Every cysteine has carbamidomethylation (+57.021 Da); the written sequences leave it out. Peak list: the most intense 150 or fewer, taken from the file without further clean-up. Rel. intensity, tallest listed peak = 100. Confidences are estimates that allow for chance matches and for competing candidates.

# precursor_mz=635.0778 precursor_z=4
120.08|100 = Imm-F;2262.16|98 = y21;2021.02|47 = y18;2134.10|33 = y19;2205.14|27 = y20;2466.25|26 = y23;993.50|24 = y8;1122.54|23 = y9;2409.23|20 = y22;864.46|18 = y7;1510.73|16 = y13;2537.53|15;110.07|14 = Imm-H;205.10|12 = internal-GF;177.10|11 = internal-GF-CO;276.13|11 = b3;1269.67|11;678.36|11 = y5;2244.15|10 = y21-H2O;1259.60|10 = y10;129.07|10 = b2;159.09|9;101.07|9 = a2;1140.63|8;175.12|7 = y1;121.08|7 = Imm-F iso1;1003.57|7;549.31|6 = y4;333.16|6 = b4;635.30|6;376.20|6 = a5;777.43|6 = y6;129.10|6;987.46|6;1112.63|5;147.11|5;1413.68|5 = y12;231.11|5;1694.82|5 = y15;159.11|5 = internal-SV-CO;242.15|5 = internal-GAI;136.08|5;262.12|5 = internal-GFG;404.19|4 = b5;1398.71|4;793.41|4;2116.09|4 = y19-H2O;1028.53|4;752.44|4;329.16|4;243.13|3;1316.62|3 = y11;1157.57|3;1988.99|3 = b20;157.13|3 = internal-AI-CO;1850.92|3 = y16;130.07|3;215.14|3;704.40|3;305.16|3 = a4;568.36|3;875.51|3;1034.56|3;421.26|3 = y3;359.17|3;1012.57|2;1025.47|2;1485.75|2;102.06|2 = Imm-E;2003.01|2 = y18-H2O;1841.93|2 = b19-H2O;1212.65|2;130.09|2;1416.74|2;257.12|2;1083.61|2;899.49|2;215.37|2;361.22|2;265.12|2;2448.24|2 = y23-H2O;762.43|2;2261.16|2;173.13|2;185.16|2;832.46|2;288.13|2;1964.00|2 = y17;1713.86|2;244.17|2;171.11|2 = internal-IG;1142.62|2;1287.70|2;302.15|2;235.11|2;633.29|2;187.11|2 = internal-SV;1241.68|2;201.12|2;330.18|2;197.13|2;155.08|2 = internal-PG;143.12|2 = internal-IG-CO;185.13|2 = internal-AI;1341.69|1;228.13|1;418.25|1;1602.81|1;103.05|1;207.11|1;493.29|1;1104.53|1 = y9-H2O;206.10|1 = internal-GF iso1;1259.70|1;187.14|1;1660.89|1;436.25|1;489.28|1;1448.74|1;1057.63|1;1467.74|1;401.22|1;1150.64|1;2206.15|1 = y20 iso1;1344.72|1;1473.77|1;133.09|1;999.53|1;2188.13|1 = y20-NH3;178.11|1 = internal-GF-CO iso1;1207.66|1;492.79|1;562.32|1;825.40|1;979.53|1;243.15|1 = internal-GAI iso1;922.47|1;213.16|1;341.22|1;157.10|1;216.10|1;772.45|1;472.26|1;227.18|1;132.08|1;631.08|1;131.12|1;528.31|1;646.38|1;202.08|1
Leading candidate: AGFGAIGLRPSPPGHEESVEQFVR
Match confidence: 99%
PTMs: none
Elemental formula: C113H173N33O34
Cleavages seen: 21 of 23
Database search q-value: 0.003
Observed mass: 2536.282 Da

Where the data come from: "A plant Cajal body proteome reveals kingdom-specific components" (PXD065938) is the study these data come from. Sampled organism(s): Nicotiana benthamiana. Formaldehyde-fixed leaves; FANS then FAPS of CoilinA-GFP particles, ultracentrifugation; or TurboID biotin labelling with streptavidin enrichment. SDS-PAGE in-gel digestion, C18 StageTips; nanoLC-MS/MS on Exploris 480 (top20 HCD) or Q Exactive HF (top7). Digestion of the proteins employed trypsin. Charge deconvolution was applied to those fragments whose charge was readable.